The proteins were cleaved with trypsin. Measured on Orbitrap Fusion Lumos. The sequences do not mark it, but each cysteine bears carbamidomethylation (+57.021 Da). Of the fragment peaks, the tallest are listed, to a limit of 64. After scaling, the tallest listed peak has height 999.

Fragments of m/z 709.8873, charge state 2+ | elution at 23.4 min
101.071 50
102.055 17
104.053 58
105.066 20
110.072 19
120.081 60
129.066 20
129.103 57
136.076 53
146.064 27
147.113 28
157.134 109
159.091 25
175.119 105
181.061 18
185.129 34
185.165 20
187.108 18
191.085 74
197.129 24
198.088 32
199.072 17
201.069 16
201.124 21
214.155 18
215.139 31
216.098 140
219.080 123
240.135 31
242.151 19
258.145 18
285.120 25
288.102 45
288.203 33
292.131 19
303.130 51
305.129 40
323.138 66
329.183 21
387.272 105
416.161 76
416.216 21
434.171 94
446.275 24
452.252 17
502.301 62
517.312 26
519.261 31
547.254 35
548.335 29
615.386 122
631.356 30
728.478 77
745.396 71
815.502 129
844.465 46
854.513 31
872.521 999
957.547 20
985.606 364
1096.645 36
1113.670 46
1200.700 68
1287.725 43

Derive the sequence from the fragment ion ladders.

The precursor, m/z 709.8873 with charge state 2+, has neutral mass 1417.760 Da.

y series, C-terminal end first, starting from the mass of water plus a proton (19.018):
y1 175.119: +156.101 = R
y2 288.203: +113.084 = L/I
y3 387.272: +99.069 = V
y4 502.301: +115.029 = D
y5 615.386: +113.085 = L/I
y6 728.478: +113.092 = L/I
y7 815.502: +87.024 = S
y8 872.521: +57.019 = G
y9 985.606: +113.085 = L/I
y10 1113.670: +128.064 = Q
y11 1200.700: +87.030 = S
y12 1287.725: +87.025 = S
From the end of the y ladder to the whole peptide (MH+): 131.04 = M

b ladder, read from the N-terminal end, beginning with a proton (1.007):
b2 219.080: +218.073 = a gap, perhaps A + M(+15.99), or M + S
b4 434.171: +215.091 = a gap, perhaps N + T, or Q + S
b5 547.254: +113.083 = L/I

It matches MSSQIGSILDVIR, which is 1417.760 Da by calculation. These steps cannot tell L from I.

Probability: 0.99
Assigned peaks: y1+ 175.119 | y2+ 288.203 | y3+ 387.272 | y4+ 502.301 | y5+ 615.386 | y6+ 728.478 | y7+ 815.502 | y8+ 872.521 | y9+ 985.606 | y10+ 1113.670 | y11+ 1200.700 | y12+ 1287.725 | b2+ 219.080 | b4+ 434.171 | b5+ 547.254 | y8-H2O+ 854.513 | y10-NH3+ 1096.645 | y10-H2O++ 548.335 | b2-H2O+ 201.069 | b3-H2O+ 288.102 | b4-H2O+ 416.161 | a2+ 191.085 | a5+ 519.261 | SQ-H2O internal 198.088 | SI internal 201.124 | QI-CO internal 214.155 | SQ internal 216.098 | IGS-H2O internal 240.135 | QI internal 242.151 | IGS internal 258.145 | SSQ-H2O internal 285.120 | SSQ internal 303.130 | SQI internal 329.183 | SSQI internal 416.216 | Imm-Q 101.071 | Imm-M 104.053